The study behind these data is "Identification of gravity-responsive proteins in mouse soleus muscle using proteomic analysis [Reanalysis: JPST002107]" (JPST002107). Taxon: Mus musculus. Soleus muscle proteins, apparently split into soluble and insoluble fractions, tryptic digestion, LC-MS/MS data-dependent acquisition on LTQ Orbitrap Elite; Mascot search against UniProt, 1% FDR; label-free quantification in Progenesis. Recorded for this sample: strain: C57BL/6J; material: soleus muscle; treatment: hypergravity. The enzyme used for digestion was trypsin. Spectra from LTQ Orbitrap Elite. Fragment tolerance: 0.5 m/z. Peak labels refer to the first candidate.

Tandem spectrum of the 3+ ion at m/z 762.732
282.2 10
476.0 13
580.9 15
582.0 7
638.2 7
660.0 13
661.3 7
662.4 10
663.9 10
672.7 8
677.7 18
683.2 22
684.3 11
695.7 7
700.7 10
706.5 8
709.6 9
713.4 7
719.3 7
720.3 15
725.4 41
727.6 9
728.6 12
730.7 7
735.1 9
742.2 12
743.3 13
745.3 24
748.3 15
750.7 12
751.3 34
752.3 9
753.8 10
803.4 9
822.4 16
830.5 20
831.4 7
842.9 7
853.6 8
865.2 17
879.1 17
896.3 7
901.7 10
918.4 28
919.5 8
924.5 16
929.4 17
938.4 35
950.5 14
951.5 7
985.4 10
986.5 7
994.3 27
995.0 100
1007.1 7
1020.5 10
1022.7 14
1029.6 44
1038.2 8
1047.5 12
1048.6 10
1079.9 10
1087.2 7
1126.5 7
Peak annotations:
mz,ion
282.2,b2-NH3
580.9,y10 2+
638.2,y11 2+
661.3,y5
695.7,y12 2+
713.4,b12 2+
725.4,y18 3+
745.3,y13 2+
896.3,b7
918.4,y8
919.5,y8 M+1
938.4,y16 2+
995.0,y17 2+
1047.5,y9
1048.6,y9 M+1
1087.2,y18 2+
1126.5,b9
Best match: IK[+57.0215]LEQQVDDLEGSLEQEKK
Estimated confidence: uncertain, 40%
Other candidates: [+57.0215]-IKLEQQVDDLEGSLEQEKK (outside chance, 30%)
Positional isomers that this scan does not fully resolve.